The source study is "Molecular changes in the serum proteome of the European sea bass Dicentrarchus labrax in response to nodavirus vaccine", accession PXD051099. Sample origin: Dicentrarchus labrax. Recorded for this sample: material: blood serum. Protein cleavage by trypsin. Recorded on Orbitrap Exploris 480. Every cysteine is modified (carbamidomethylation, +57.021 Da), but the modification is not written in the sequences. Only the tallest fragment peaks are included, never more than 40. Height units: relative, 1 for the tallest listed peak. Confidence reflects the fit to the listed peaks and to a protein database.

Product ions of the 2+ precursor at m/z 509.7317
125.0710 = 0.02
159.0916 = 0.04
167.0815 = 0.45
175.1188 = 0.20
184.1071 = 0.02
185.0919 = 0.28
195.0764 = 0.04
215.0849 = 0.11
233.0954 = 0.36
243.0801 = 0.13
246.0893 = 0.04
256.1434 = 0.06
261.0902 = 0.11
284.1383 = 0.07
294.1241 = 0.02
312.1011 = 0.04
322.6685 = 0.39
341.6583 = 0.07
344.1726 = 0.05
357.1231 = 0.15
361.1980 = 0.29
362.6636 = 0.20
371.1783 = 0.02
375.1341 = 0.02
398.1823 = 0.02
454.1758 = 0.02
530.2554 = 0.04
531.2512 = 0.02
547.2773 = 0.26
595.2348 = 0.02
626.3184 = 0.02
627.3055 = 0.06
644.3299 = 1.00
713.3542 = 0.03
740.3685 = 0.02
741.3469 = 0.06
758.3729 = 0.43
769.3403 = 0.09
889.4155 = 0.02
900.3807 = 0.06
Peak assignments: {"175.1188": "y1", "361.1980": "y2", "547.2773": "y3", "644.3299": "y4", "322.6685": "y4++", "758.3729": "y5", "889.4155": "y6", "261.0902": "b2", "375.1341": "b3", "344.1726": "y2-NH3", "530.2554": "y3-NH3", "626.3184": "y4-H2O", "627.3055": "y4-NH3", "741.3469": "y5-NH3", "371.1783": "y5-NH3++", "243.0801": "b2-H2O", "357.1231": "b3-H2O", "454.1758": "b4-H2O", "233.0954": "a2", "246.0893": "internal MN", "256.1434": "internal PW-CO", "284.1383": "internal PW", "398.1823": "internal NPW", "159.0916": "immonium W"}
Top candidate: EMNPWWR (99%)
Modifications: none | Calculated monoisotopic mass: 1017.4491 Da | Explained intensity: 72% | Cleavages seen: 6 of 6 | From protein: Fucose binding lectin (B5AXH0) | Species: Dicentrarchus labrax | Measured neutral mass: 1017.449 Da | Stretches of unproven order: none